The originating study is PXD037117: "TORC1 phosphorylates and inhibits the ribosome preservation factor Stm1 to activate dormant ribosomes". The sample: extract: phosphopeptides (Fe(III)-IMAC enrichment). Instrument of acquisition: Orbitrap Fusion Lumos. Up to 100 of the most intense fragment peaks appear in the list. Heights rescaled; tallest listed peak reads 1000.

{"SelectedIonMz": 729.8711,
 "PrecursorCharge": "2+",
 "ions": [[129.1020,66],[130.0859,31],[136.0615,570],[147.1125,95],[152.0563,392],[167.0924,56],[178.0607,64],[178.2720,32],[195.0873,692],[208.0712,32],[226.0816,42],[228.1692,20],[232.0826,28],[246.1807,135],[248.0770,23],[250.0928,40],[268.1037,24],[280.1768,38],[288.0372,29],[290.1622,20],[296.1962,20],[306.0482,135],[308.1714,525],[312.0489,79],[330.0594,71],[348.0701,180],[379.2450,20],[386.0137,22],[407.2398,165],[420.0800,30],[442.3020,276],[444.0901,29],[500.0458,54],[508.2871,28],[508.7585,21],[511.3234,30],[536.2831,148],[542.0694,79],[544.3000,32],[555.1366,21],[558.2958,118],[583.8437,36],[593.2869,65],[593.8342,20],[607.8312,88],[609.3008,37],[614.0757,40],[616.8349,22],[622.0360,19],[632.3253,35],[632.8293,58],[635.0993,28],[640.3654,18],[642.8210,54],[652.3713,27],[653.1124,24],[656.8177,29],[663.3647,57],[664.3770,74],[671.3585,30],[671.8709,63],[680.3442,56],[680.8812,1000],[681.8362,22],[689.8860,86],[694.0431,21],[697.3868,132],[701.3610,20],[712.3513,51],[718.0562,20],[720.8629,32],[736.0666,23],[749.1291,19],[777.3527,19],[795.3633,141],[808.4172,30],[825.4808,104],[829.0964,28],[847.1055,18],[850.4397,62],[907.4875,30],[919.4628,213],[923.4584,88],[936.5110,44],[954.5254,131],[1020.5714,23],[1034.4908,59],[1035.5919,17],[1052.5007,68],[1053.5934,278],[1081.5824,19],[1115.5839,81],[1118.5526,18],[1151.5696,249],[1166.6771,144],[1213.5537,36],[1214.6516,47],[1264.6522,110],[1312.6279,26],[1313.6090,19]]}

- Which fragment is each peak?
  147.1125 → y1 +K
246.1807 → y2 +V
442.3020 → y4 +PV
609.3008 → y5 +S[Phospho]
795.3633 → y7 +GE
923.4584 → y8 +K
1052.5007 → y9 +E
1151.5696 → y10 +V
1264.6522 → y11 +I
632.8293 → y11^2
701.3610 → y12^2 +H
195.0873 → b2 +GH
308.1714 → b3 +I
407.2398 → b4 +V
536.2831 → b5 +E
664.3770 → b6 +K
850.4397 → b8 +GE
1213.5537 → b11 +S[Phospho]PV
1312.6279 → b12 +V
656.8177 → b12^2
129.1020 → y1-18
130.0859 → y1-17
228.1692 → y2-18
511.3234 → y5-98
640.3654 → y6-98
697.3868 → y7-98
777.3527 → y7-18
825.4808 → y8-98
954.5254 → y9-98
1034.4908 → y9-18
1053.5934 → y10-98
1166.6771 → y11-98
583.8437 → y11-98^2
652.3713 → y12-98^2
290.1622 → b3-18
919.4628 → b9-98
508.7585 → b10-98^2
1115.5839 → b11-98
558.2958 → b11-98^2
1214.6516 → b12-98
607.8312 → b12-98^2
167.0924 → a2
280.1768 → a3
379.2450 → a4
508.2871 → a5
680.8812 → parent-98^2
720.8629 → parent-18^2
296.1962 → int(PVV)

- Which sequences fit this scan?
  GHIVEKGES[Phospho]PVVK [high]

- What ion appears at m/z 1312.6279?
  Peak at m/z 1312.6279, assigned b12: the first 12 residues (GHIVEKGESPVV), charge 1+.

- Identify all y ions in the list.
  y1, y2, y4, y5, y7, y8, y9, y10, y11 and y12.

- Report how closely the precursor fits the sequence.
  The calculated value is m/z 729.8712, and the resulting error is -0.2 ppm.

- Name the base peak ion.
  m/z 680.8812 is assigned as parent-98^2, that is, the whole peptide after loss of phosphoric acid.